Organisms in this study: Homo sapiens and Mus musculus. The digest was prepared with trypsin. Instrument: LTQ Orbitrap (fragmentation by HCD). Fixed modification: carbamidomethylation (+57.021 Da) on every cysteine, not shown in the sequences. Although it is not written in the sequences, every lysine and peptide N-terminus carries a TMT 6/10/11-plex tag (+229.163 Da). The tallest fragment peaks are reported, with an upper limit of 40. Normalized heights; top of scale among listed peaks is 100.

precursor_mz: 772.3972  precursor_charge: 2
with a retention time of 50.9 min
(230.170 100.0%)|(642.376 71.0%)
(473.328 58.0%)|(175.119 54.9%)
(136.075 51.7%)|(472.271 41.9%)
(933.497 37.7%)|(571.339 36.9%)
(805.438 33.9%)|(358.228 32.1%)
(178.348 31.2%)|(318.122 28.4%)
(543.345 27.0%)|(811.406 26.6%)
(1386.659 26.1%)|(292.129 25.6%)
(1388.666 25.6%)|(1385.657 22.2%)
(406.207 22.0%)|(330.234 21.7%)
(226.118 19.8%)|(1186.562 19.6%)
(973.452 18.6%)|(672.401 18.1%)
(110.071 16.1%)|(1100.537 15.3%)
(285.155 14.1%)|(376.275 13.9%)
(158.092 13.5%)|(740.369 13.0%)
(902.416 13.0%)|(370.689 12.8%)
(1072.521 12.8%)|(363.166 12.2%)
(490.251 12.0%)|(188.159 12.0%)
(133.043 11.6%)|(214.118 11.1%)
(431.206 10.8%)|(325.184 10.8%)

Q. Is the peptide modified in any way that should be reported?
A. No reportable modification.

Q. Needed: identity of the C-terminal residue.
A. That is arginine (R).

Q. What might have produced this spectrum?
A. QNVAYQYLCR
How sure: 0.99
Runners-up: none close

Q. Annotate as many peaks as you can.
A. 133.043: immonium C(cam), 136.075: immonium Y, 158.092: y1-NH3, 175.119: y1, 214.118: int NV, 230.170: whole tag, 285.155: int NVA, 292.129: int YQ, 318.122: y2-NH3, 330.234: a1, 358.228: b1, 363.166: int AYQ, 431.206: y3-NH3, 472.271: b2, 543.345: a3, 571.339: b3, 642.376: b4, 805.438: b5, 902.416: y6, 933.497: b6, 973.452: y7, 1072.521: y8, 1186.562: y9

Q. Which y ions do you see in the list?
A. y1, y6, y7, y8 and y9.